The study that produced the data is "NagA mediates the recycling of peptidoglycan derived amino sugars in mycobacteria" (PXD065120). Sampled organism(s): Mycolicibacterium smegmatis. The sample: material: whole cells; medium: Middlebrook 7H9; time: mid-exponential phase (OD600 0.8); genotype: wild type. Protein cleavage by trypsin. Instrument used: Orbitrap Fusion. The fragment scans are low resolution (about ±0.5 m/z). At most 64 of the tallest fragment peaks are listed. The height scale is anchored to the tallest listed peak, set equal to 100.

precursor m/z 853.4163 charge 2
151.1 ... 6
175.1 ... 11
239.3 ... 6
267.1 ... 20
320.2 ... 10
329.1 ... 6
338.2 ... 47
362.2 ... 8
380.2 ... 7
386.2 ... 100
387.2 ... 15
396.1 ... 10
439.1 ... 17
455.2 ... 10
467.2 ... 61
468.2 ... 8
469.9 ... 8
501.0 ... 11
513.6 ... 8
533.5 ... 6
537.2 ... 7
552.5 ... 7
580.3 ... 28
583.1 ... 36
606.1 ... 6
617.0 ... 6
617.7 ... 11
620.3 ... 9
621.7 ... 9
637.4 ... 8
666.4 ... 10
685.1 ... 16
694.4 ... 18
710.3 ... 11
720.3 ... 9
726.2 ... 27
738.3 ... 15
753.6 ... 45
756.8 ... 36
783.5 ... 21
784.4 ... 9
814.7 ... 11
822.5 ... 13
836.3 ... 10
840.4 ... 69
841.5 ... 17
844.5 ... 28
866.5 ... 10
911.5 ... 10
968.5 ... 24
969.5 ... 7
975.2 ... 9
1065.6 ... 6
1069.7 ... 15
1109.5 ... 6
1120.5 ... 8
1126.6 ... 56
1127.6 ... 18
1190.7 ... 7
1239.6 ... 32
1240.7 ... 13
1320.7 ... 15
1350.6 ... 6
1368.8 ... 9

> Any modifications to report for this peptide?
No, nothing to report.

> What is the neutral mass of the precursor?
Taking the proton mass 1.00728 off the m/z and then multiplying by 2 gives 1704.818 Da.

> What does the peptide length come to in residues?
Peptide length = 17 residues.

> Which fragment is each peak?
175.1: y1 | 386.2: y4 | 783.5: y8 | 840.4: y9 | 968.5: y10 | 1069.7: y11 | 1126.6: y12 | 1239.6: y13 | 1368.8: y14 | 685.1: y14++ | 753.6: y15++ | 338.2: b3 | 467.2: b4 | 580.3: b5 | 637.4: b6 | 738.3: b7 | 866.5: b8 | 1320.7: b13 | 822.5: y9-H2O | 1109.5: y12-NH3 | 1350.6: y14-H2O | 320.2: b3-H2O | 720.3: b7-H2O | 439.1: a4 | 710.3: a7 | 620.3: y13++ or b6-NH3 | 844.5: p-H2O++ | 387.2: y4 isotope | 468.2: b4 isotope | 784.4: y8 isotope | 841.5: y9 isotope | 969.5: y10 isotope | 1127.6: y12 isotope | 1240.7: y13 isotope

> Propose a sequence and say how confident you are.
AEHELGTKGPGQDGPGR, 99%

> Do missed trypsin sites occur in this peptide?
After K8; 1 in total.

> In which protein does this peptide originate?
Ferredoxin-dependent glutamate synthase 1 (MSMEG_6459, A0R684), residues 179 to 195; number of other genes with the same peptide: 1.